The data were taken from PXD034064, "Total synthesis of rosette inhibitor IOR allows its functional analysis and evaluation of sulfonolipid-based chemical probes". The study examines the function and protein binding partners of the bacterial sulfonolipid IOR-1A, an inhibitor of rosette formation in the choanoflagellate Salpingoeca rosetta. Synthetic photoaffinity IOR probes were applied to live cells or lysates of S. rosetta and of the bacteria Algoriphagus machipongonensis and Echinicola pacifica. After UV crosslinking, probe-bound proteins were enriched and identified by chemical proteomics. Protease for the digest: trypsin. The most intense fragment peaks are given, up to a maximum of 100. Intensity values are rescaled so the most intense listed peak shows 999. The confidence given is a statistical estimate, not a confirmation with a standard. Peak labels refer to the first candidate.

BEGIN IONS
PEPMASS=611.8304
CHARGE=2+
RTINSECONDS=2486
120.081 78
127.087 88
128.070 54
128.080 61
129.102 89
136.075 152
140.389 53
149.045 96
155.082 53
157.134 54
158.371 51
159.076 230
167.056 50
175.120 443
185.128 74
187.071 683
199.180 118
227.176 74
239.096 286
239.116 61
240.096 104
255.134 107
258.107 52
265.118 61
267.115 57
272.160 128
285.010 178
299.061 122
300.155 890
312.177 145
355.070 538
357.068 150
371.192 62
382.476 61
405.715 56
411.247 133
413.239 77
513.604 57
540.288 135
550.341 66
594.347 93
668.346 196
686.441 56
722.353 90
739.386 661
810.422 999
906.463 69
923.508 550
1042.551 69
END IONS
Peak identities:
| m/z | ion |
|---|---|
| 175.120 | y1+ +R |
| 312.177 | y2+ +H |
| 411.247 | y3+ +V |
| 540.288 | y4+ +E |
| 668.346 | y5+ +Q |
| 739.386 | y6+ +A |
| 810.422 | y7+ +A |
| 405.715 | y7++ |
| 923.508 | y8+ +L |
| 187.071 | b2+ +DA |
| 300.155 | b3+ +L |
| 413.239 | b4+ +L |
| 722.353 | y6-NH3+ |
| 159.076 | a2+ |
| 272.160 | a3+ |
| 157.134 | internal AL-CO |
| 185.128 | internal AL |
| 199.180 | internal LL-CO |
| 227.176 | internal LL |
| 240.096 | internal QE-H2O |
| 258.107 | internal QE |
First choice: DALLAAQEVHR
Estimated confidence: 99%
Mods: none
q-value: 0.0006
Protein: Spectrin (PTSG_09540, F2ULA6)
Taxon: Salpingoeca rosetta
Residues the ladder does not order: D1-A2